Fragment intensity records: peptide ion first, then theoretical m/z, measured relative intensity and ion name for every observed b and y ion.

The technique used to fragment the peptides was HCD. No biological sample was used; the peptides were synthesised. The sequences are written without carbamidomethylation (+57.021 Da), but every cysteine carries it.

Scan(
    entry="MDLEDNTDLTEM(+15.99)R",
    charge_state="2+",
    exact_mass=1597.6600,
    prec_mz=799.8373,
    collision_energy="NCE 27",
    mzs=[1352.600,1239.516,1110.473,995.446,881.403,780.356,665.329,604.228,552.245,489.201,451.197,360.159,322.154,247.075,175.119],
    intensities=[15,47,100,48,40,51,27,15,49,24,22,42,19,73,21],
    label=["y11","y10","y9","y8","y7","y6","y5","b5","y4","b4","y3","b3","y2","b2","y1"]
)

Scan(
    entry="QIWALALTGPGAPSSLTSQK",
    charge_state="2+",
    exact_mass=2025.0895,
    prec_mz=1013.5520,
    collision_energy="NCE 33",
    mzs=[1414.754,1343.717,1230.632,1129.585,1072.563,918.489,847.452,750.399,683.388,612.350,499.266,428.229,362.203,242.150,147.113],
    intensities=[19,29,53,62,71,7,100,7,24,17,40,21,5,26,10],
    label=["y15","y14","y13","y12","y11","y9","y8","y7","b6","b5","b4","b3","y3","b2","y1"]
)

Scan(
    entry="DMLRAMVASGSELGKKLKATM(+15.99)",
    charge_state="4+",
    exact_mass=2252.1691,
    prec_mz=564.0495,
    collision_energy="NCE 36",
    mzs=[1005.612,892.528,888.443,835.507,817.406,768.427,718.893,718.337,713.388,707.412,683.374,669.708,639.858,632.013,611.347,587.297,579.317,567.831,516.260,503.310,488.241,479.597,466.233,455.918,446.768,444.725,426.908,418.257,409.207,359.672,338.138,294.152,267.101,258.634,247.075,166.053],
    intensities=[3,9,9,3,33,12,76,71,3,8,100,45,53,6,15,31,8,5,8,13,2,4,10,13,5,3,2,1,10,11,11,10,23,4,12,27],
    label=["y9","y8","b8","y7","b7","y15++","y14++","b6","y20+++","y6","y13++","y19+++","y12++","y18+++","y11++","b5","y5","y10++","b4","y9++","b9++","y14+++","y4","y13+++","y8++","b8++","y12+++","y7++","b7++","b6++","y3","b5++","y2","b4++","b2","y1"]
)

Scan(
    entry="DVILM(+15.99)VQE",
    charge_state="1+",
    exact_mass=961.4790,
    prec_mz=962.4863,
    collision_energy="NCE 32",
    mzs=[687.375,588.306,441.271,328.187,276.119,215.103],
    intensities=[9,45,64,100,23,38],
    label=["b6","b5","b4","b3","y2","b2"]
)

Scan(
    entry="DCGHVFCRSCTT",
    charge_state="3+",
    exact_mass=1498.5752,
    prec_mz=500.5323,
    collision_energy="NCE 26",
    mzs=[1030.444,931.376,784.308,716.282,692.781,690.766,640.242,612.766,584.255,569.214,560.227,516.711,515.726,470.145,468.176,466.192,358.645,285.110,276.065,221.113,120.066],
    intensities=[6,12,17,4,15,100,99,87,4,19,16,13,2,24,3,2,4,4,28,19,81],
    label=["y8","y7","y6","b6","y11++","b11++","b10++","y10++","y9++","b5","b9++","b8++","y8++","b4","y4","y7++","b6++","b5++","b2","y2","y1"]
)

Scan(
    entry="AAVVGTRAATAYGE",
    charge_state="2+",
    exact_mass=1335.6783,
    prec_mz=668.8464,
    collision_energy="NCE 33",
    mzs=[1194.611,1189.632,1132.611,1095.543,996.474,969.548,939.453,898.510,838.405,797.463,726.426,655.389,540.230,485.277,449.759,439.182,399.235,398.240,368.145,363.716,341.218,242.150,205.082,148.060,143.081],
    intensities=[9,11,38,49,84,100,13,29,5,24,6,11,2,1,5,4,3,2,41,2,9,79,85,42,24],
    label=["y12","b13","b12","y11","y10","b11","y9","b10","y8","b9","b8","b7","y5","b11++","b10++","y4","b9++","b5","y3","b8++","b4","b3","y2","y1","b2"]
)

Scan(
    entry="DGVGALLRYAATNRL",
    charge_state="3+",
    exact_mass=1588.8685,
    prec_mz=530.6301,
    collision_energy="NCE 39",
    mzs=[808.431,737.928,709.417,659.883,645.368,631.372,595.854,594.822,574.331,539.312,503.294,482.770,402.246,329.146,288.203,272.124,173.056,132.102],
    intensities=[10,1,5,100,8,13,15,5,8,18,4,8,2,2,2,6,14,2],
    label=["y7","y14++","y13++","y12++","y6","y11++","y10++","b12++","y5","y9++","y4","y8++","y3","b4","y2","b3","b2","y1"]
)